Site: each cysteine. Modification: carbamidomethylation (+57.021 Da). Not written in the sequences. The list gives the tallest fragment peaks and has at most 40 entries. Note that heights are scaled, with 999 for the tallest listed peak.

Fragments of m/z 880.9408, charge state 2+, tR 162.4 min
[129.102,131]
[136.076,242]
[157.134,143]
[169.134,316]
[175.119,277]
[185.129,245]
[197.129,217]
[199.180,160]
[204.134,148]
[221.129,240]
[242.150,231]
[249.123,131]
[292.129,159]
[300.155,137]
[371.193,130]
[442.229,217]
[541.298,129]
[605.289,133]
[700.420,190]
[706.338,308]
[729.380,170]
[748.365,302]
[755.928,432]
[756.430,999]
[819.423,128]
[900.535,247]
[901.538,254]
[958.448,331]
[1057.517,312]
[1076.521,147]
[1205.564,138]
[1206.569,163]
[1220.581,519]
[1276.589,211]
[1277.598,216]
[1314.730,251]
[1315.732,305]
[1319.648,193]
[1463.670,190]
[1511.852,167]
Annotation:
ion	m/z
y1	175.119
y7	729.380
y9	958.448
y10	1057.517
y11	1220.581
y12	1319.648
b3	242.150
b5	442.229
b6	541.298
internal AEV	300.155
internal GLAE	371.193
Y immonium	136.076
Top hit: AGLAEVYVNDAFGAAHR
Reliability: 90%
PTMs: none
Chemical formula: C78H117N23O24
Theoretical neutral mass: 1759.8642 Da
Mass error: +1.6 ppm
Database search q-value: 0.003
Neutral mass: 1759.867 Da
Peptide ends: one end was not made by the enzyme
Residues whose order the peaks leave open: A1-L3, A4-E5, N9-D10, A11-H16

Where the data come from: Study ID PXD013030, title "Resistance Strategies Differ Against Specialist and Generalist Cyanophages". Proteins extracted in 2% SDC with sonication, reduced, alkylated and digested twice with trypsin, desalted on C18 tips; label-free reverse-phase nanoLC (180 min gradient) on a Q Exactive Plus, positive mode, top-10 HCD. Recorded for this sample: organism: Synechococcus; treatment: cyanophage infection. Protein cleavage by trypsin. Spectra were acquired by HCD fragmentation.